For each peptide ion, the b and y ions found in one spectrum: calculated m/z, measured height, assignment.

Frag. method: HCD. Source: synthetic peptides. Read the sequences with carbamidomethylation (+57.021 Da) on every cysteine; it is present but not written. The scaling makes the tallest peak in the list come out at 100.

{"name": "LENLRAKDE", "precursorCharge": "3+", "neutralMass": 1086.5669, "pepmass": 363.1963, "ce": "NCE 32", "peakList": [[148.060,100,"y1"],[243.134,12,"b2"],[263.087,66,"y2"],[366.206,13,"y6^2"],[391.182,18,"y3"],[423.227,74,"y7^2"],[462.219,19,"y4"],[487.749,53,"y8^2"],[618.321,53,"y5"],[731.405,55,"y6"],[845.448,56,"y7"]]}

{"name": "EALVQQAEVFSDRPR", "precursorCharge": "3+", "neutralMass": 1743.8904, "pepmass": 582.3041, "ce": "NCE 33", "peakList": [[175.119,3,"y1"],[201.087,24,"b2"],[214.640,4,"y3^2"],[272.172,6,"y2"],[314.171,12,"b3"],[389.204,4,"y6^2"],[413.239,2,"b4"],[428.273,17,"y3"],[438.738,8,"y7^2"],[503.259,7,"y8^2"],[538.778,25,"y9^2"],[602.807,44,"y10^2"],[630.332,2,"y5"],[666.836,100,"y11^2"],[716.371,65,"y12^2"],[772.913,25,"y13^2"],[777.400,3,"y6"],[808.431,3,"y14^2"],[876.469,2,"y7"],[1005.511,1,"y8"],[1076.548,2,"y9"]]}

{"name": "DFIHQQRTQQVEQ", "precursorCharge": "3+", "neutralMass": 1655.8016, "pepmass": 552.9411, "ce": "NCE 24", "peakList": [[147.076,46,"y1"],[263.103,2,"b2"],[276.119,7,"y2"],[513.246,2,"b4"],[577.789,7,"b9^2"],[641.304,2,"b5"],[641.818,54,"b10^2"],[691.352,61,"b11^2"],[697.860,1,"y11^2"],[755.873,100,"b12^2"]]}

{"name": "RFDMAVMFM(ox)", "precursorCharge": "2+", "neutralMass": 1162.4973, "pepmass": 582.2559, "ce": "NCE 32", "peakList": [[166.053,100,"y1"],[304.177,1,"b2"],[313.122,82,"y2"],[419.204,13,"b3"],[444.162,11,"y3"],[550.244,14,"b4"],[621.281,28,"b5"],[720.350,81,"b6"],[851.390,99,"b7"],[998.459,30,"b8"]]}

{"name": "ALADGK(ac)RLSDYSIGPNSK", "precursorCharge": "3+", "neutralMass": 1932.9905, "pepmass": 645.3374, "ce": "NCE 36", "peakList": [[147.113,18,"y1"],[185.128,87,"b2"],[234.145,29,"y2"],[256.166,4,"b3"],[348.188,6,"y3"],[428.214,11,"b5"],[445.241,61,"y4"],[502.262,100,"y5"],[615.346,22,"y6"],[702.378,26,"y7"],[782.410,39,"y14^2"],[839.923,26,"y15^2"],[865.441,17,"y8"],[875.442,58,"y16^2"],[980.468,6,"y9"],[1069.564,16,"b10"]]}

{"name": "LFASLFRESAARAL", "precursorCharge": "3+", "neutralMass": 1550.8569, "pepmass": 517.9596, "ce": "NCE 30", "peakList": [[261.160,8,"b2"],[510.783,3,"y9^2"],[567.325,3,"y10^2"],[610.841,20,"y11^2"],[646.359,100,"y12^2"],[710.888,1,"b13^2"],[719.894,43,"y13^2"]]}

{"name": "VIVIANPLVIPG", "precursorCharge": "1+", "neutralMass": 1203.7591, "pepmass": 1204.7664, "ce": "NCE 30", "peakList": [[173.092,6,"y2"],[213.160,60,"b2"],[286.176,4,"y3"],[312.228,100,"b3"],[425.312,57,"b4"],[496.349,64,"b5"],[595.381,11,"y6"],[610.392,78,"b6"],[707.445,88,"b7"],[820.529,69,"b8"],[919.598,33,"b9"],[1032.682,4,"b10"]]}

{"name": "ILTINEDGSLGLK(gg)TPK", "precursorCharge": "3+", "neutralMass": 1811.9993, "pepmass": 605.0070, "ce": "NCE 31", "peakList": [[147.113,5,"y1"],[227.175,42,"b2"],[244.166,32,"y2"],[328.223,11,"b3"],[345.213,35,"y3"],[350.721,7,"y5^2"],[379.232,7,"y6^2"],[435.774,8,"y7^2"],[479.290,2,"y8^2"],[565.314,2,"y10^2"],[587.351,32,"y4"],[629.836,9,"y11^2"],[684.393,3,"b6"],[686.857,38,"y12^2"],[700.435,18,"y5"],[734.904,3,"b13^2"],[743.399,14,"y13^2"],[757.457,100,"y6"],[785.428,10,"b14^2"],[793.923,35,"y14^2"],[850.465,14,"y15^2"],[870.541,21,"y7"],[943.473,5,"b9"],[957.573,9,"y8"],[1014.594,28,"y9"],[1129.621,31,"y10"],[1258.664,10,"y11"],[1372.707,17,"y12"]]}

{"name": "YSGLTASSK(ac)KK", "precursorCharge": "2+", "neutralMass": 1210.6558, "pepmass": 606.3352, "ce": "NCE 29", "peakList": [[147.113,10,"y1"],[251.103,19,"b2"],[275.208,6,"y2"],[308.124,26,"b3"],[396.235,7,"y7^2"],[421.208,9,"b4"],[445.313,5,"y3"],[452.777,8,"y8^2"],[481.287,50,"y9^2"],[522.256,6,"b5"],[524.803,49,"y10^2"],[532.345,11,"y4"],[593.293,2,"b6"],[619.377,33,"y5"],[690.414,44,"y6"],[791.462,100,"y7"],[904.546,11,"y8"],[961.568,39,"y9"],[1048.600,19,"y10"]]}